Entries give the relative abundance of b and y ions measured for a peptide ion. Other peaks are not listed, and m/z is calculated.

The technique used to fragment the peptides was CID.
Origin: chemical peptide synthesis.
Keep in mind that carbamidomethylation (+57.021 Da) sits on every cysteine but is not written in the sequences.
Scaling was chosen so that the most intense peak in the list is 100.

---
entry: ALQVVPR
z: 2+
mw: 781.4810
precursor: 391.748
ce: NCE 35
peakList:
  175.119: 21  # y1
  185.128: 18  # b2
  272.172: 23  # y2
  299.687: 100  # y5^2+
  313.187: 35  # b3
  356.229: 9  # y6^2+
  371.240: 32  # y3
  412.255: 18  # b4
  470.309: 69  # y4
  511.324: 13  # b5
  598.367: 40  # y5
  608.377: 1  # b6
  711.451: 1  # y6

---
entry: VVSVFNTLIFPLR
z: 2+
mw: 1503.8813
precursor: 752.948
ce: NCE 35
peakList:
  286.176: 2  # b3
  288.203: 1  # y2
  385.245: 36  # b4
  385.256: 36  # y3
  430.274: 2  # y7^2+
  487.295: 1  # y8^2+
  532.313: 100  # b5
  532.324: 100  # y4
  645.408: 32  # y5
  646.356: 16  # b6
  653.880: 10  # y11^2+
  703.414: 8  # y12^2+
  747.404: 1  # b7
  758.492: 4  # y6
  859.540: 5  # y7
  860.488: 9  # b8
  973.572: 40  # b9
  973.583: 40  # y8
  1120.640: 26  # b10
  1120.651: 26  # y9
  1217.693: 2  # b11
  1219.720: 3  # y10
  1306.752: 9  # y11
  1330.777: 4  # b12

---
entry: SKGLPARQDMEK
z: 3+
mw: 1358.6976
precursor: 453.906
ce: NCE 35
peakList:
  147.113: 1  # y1
  216.134: 5  # b2
  242.150: 1  # b5^2+
  273.156: 1  # b3
  276.155: 1  # y2
  386.240: 2  # b4
  403.695: 1  # y6^2+
  407.196: 5  # y3
  419.748: 3  # b8^2+
  439.213: 2  # y7^2+
  477.262: 7  # b9^2+
  483.293: 1  # b5
  487.740: 14  # y8^2+
  522.223: 1  # y4
  542.782: 1  # b10^2+
  544.282: 4  # y9^2+
  554.330: 1  # b6
  572.793: 100  # y10^2+
  607.303: 9  # b11^2+
  650.281: 1  # y5
  710.431: 1  # b7
  806.383: 1  # y6
  838.489: 1  # b8
  877.420: 1  # y7
  974.472: 1  # y8